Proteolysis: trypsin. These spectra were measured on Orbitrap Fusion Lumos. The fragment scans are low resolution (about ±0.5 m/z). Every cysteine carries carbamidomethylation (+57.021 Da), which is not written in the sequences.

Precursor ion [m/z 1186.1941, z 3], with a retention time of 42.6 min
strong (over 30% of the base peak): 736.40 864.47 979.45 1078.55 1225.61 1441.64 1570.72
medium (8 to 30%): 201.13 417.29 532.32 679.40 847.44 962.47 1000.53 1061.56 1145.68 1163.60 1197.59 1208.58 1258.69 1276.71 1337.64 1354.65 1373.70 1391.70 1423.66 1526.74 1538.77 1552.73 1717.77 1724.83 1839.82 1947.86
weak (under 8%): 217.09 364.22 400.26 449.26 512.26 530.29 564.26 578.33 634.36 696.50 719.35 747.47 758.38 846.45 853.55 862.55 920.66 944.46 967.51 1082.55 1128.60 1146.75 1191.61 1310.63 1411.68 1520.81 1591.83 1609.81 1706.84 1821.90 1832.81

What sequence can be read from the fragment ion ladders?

Charge 3+ and m/z 1186.1941 put the neutral mass of the precursor at 3555.560 Da.

y ladder, read from the C-terminal end, beginning with water plus a proton (19.018):
y? 417.29: +398.27 = an unread stretch
y? 532.32: +115.03 = D
y? 679.40: +147.08 = F
y? 736.40: +57.00 = G
y? 864.47: +128.07 = K/Q
y? 979.45: +114.98 = D
y? 1078.55: +99.10 = V
y? 1225.61: +147.06 = F
y? 1354.65: +129.04 = E
y? 1441.64: +86.99 = S
y? 1570.72: +129.08 = E
y? 1717.77: +147.05 = F
y? 1832.81: +115.04 = D
y? 1947.86: +115.05 = D
Remaining mass between the last y ion and MH+: 1608.71 = an unread stretch

Here is the b series, read from the N-terminus and starting from a proton (1.007):
b2 201.13: +200.12 = a gap (could be A + E, or L/I + S, or T + V, in either order)
b? 530.29: +329.16 = an unread stretch
b? 758.38: +228.09 = a gap (could be D + L/I, or E + V, or M + P, or N + N, in either order)
b? 1000.53: +242.15 = a gap (could be E + L/I, or K/Q + N, in either order)
b? 1163.60: +163.07 = Y
b? 1276.71: +113.11 = L/I
b? 1391.70: +114.99 = D
b? 1538.77: +147.07 = F
b? 1609.81: +71.04 = A
b? 1724.83: +115.02 = D
b? 1839.82: +114.99 = D

What the steps support is (200.12 Da)(329.16 Da)(228.09 Da)(242.15 Da)YLDFADDFESEFVD(K/Q)GFD(398.27 Da); they leave the rest open. Any L could be I.

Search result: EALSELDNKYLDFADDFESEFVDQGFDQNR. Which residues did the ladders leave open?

200.12 = EA (calculated 200.080)
329.16 = LSE (calculated 329.159)
228.09 = LD (calculated 228.111)
242.15 = NK (calculated 242.138)
398.27 = QNR (calculated 398.203)
Its calculated mass is 3555.559 Da, and the precursor gives 3555.560.

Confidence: 0.99
What each peak is:
201.13	b2
400.26	y3-NH3
417.29	y3
512.26	b5-H2O
530.29	b5
532.32	y4
679.40	y5
696.50	b12++
719.35	y6-NH3
736.40	y6
758.38	b7
846.45	y7-H2O
847.44	y7-NH3
864.47	y7
920.66	b16++
962.47	y8-NH3
979.45	y8
1000.53	b9
1061.56	y9-NH3
1078.55	y9
1145.68	b10-H2O
1146.75	b10-H2O isotope
1163.60	b10
1197.59	y20++
1208.58	y10-NH3
1225.61	y10
1258.69	b11-H2O
1276.71	b11
1337.64	y11-NH3
1354.65	y11
1373.70	b12-H2O
1391.70	b12
1423.66	y12-H2O
1441.64	y12
1520.81	b13-H2O
1538.77	b13
1552.73	y13-H2O
1570.72	y13
1591.83	b14-H2O
1609.81	b14
1706.84	b15-H2O
1717.77	y14
1724.83	b15
1821.90	b16-H2O
1832.81	y15
1839.82	b16
1947.86	y16